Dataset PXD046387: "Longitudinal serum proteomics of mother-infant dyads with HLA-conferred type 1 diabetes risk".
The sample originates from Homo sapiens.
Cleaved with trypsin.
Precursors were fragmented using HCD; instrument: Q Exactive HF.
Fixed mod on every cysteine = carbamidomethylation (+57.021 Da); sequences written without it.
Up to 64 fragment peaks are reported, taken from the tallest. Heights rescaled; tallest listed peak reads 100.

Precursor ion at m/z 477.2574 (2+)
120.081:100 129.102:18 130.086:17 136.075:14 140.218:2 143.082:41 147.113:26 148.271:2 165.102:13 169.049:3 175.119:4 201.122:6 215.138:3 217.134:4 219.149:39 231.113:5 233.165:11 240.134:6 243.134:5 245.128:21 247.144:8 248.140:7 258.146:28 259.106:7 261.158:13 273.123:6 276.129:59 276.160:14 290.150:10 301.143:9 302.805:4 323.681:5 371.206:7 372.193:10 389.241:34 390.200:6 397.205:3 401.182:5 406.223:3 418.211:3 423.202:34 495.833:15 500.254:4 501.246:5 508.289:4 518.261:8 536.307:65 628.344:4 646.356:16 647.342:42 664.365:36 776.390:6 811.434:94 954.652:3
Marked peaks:
147.11 → y1
276.16 → y2
389.24 → y3
536.31 → y4
664.37 → y5
811.43 → y6
406.22 → y6^2
143.08 → b1
290.15 → b2
418.21 → b3
129.10 → y1-18
130.09 → y1-17
258.15 → y2-18
646.36 → y5-18
647.34 → y5-17
323.68 → y5-18^2
401.18 → b3-17
215.14 → internal-LE-28
233.17 → internal-FL-28
243.13 → internal-LE
261.16 → internal-FL
372.19 → internal-FLE-18
390.20 → internal-FLE
423.20 → internal-FQF
518.26 → internal-QFLE
120.08 → F immonium
Possible sequences:
  [+43.0058]-VFQFLEK 0.80
Measured neutral mass: 952.500 Da